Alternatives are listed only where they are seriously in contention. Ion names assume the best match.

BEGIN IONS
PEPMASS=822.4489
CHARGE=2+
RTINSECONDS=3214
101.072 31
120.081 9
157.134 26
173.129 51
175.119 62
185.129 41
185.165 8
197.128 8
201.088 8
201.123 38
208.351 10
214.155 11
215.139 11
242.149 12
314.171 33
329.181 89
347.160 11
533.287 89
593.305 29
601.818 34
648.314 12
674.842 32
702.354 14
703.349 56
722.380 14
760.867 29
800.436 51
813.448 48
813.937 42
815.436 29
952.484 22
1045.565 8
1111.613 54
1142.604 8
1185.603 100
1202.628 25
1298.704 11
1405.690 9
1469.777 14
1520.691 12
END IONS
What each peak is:
- 175.119: y1
- 533.287: y4
- 648.314: y5
- 1202.628: y10
- 601.818: y10^2+
- 201.123: b2
- 329.181: b3
- 1111.613: b10
- 1469.777: b13
- 1185.603: y10-NH3
- 593.305: y10-NH3^2+
- 173.129: a2
- 813.448: precursor-H2O^2+
- 813.937: precursor-NH3^2+
- 214.155: internal IQ-CO
- 242.149: internal IQ
- 101.072: immonium Q
Proposed sequence: SIQLPTTVRDIMNR - 90%
Theoretical neutral mass: 1642.8825 Da
Matched intensity: 62%
Bonds covered: 6 of 13
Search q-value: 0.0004
Protein: Aminopeptidase N (ANPEP, P15144)
Residues: 529-542
Organism: Homo sapiens
Measured neutral mass: 1642.883 Da

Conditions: Sample species: Homo sapiens. Recorded for this sample: run type: fraction series; material: kidney cortex biopsy, pooled; fraction: gel slice 06. Peptides were produced with trypsin as the protease. Instrument: Q Exactive HF.